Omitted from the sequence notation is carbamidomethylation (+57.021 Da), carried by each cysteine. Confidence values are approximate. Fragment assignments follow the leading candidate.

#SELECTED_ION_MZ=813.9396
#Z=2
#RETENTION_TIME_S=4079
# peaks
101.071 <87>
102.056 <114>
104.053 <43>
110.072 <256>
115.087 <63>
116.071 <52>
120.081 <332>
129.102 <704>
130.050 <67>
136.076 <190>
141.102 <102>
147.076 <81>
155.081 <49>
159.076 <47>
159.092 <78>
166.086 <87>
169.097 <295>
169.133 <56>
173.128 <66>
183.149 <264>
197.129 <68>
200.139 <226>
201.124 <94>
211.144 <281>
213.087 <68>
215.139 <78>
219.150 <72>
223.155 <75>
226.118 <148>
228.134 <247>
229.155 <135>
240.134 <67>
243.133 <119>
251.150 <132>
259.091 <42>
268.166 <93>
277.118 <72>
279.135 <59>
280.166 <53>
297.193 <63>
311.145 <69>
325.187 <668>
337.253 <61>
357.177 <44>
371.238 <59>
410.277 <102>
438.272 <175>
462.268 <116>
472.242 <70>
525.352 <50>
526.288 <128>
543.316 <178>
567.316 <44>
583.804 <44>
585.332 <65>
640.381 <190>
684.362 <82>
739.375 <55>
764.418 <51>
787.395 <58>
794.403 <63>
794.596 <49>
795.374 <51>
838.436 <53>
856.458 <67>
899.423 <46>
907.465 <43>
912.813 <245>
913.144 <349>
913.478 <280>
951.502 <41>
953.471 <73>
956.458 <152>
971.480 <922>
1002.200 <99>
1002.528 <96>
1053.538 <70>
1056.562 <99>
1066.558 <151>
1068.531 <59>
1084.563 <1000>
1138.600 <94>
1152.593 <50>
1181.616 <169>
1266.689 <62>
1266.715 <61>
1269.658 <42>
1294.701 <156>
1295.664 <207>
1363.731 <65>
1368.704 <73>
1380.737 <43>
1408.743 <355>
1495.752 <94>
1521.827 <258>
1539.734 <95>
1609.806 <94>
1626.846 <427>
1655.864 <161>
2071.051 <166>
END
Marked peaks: 543.316 y5, 525.352 b5, 640.381 b6, 856.458 b8, 971.480 b9, 1084.563 b10, 1181.616 b11, 1294.701 b12, 1408.743 b13, 1521.827 b14, 201.124 y2-H2O, 526.288 y5-NH3, 838.436 b8-H2O, 953.471 b9-H2O, 1066.558 b10-H2O, 325.187 int PLN, 438.272 int LPLN, 102.056 imm(E)
Top candidate: IRGVVDSEDLPLNIS
Confidence: 0.95
Next best: none close
Elemental formula: C70H119N19O25; Cleavages seen: 9 of 14; Measured neutral mass: 1625.865 Da; Order not fixed by the main ion series: I1-V5, S7-E8

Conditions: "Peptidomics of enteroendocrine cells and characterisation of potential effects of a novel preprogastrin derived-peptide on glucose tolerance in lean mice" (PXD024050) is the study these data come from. Taxon: Mus musculus. Digestion: none; peptides measured without protease treatment. Acquisition was done on Q Exactive.